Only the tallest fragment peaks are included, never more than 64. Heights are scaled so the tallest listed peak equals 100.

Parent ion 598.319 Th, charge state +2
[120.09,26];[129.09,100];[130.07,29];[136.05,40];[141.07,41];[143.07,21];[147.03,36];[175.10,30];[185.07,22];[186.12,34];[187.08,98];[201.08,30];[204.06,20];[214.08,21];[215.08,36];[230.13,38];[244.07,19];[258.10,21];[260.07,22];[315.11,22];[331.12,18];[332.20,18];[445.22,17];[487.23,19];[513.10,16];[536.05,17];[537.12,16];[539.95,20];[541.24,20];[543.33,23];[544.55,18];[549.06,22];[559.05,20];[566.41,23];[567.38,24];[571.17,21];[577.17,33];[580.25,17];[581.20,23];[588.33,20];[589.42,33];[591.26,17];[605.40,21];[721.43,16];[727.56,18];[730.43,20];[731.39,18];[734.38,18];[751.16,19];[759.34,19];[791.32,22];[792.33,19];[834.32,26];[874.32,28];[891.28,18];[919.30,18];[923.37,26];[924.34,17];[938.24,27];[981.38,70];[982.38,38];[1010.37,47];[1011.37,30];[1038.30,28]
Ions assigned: 147.03 [y1 +K]; 260.07 [y2 +L]; 331.12 [y3 +A]; 445.22 [y4 +N]; 721.43 [y6 +IY]; 923.37 [y8 +SD]; 1010.37 [y9 +S]; 186.12 [b1 +(cam)-K]; 588.33 [b5]; 751.16 [b6 +Y]; 129.09 [y1-H2O]; 591.26 [y5-NH3]; 571.17 [b5-NH3]; 919.30 [b8-NH3]; 589.42 [prec-H2O²⁺]; 136.05 [imm Y]; 924.34 [y8 iso1]; 1011.37 [y9 iso1]
Suggested sequence: (cam)-KSSDIYNALK, likely; or K(cam)SSDIYNALK, long shot
Too few site-determining ions to place the modification firmly.
Organism: Exaiptasia diaphana; Observed mass: 1194.623 Da

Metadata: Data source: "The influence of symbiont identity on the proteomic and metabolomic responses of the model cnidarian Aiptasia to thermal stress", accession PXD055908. The sample material stems from Exaiptasia diaphana. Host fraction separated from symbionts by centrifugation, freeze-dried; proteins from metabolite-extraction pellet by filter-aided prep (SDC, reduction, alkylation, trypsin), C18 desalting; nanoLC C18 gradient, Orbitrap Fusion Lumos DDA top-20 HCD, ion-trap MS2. Conditions of this sample: material: host tissue fraction (symbionts removed). Cleaved with trypsin. Acquisition details: instrument Orbitrap Fusion Lumos, fragmentation HCD. The fragment scans are low resolution (about ±0.5 m/z).